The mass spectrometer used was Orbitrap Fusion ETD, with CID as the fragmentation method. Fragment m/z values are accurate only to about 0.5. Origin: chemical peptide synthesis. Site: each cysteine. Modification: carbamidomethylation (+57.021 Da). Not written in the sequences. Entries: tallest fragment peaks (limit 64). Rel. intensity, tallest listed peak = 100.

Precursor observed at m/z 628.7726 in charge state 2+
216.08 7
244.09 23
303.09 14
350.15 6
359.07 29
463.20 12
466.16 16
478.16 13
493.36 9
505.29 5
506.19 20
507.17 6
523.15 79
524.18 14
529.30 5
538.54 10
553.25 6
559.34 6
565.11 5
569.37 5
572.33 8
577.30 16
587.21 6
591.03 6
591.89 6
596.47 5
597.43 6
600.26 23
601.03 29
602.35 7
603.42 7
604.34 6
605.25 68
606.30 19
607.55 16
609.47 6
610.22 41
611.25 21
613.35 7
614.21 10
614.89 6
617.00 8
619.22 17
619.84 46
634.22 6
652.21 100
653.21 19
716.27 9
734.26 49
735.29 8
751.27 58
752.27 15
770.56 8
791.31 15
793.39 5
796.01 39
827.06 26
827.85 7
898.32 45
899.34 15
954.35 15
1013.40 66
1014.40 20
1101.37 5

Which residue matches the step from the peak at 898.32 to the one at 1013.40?
The gap is 115.08, which matches aspartate (D), residue mass 115.03.

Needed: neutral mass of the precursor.
It is 1255.531 Da, since (m/z − 1.00728) × 2 gives that value.

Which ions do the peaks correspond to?
a2 (216.08), b2 (244.09), y2 (303.09), b3 (359.07), y3 (466.16), a4 (478.16), b4 (506.19), y4 (523.15), y4 isotope (524.18), b5-H2O (587.21), y9(2+) (600.26), b5 (605.25), b5 isotope (606.30), precursor-H2O(2+) (619.84), y5-H2O (634.22), y5 (652.21), y5 isotope (653.21), b6-H2O (716.27), b6 (734.26), b6 isotope (735.29), y6 (751.27), y6 isotope (752.27), b7 (791.31), y7 (898.32), y7 isotope (899.34), b8 (954.35), y8 (1013.40), y8 isotope (1014.40), b9 (1101.37)

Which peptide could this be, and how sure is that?
GWDFVEGYFH
Estimated probability: 99%
Not ruled out: n/a

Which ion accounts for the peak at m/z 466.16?
m/z 466.16, ion y3, the last 3 residues (YFH), charge 1+.

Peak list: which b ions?
b2, b3, b4, b5, b6, b7, b8 and b9.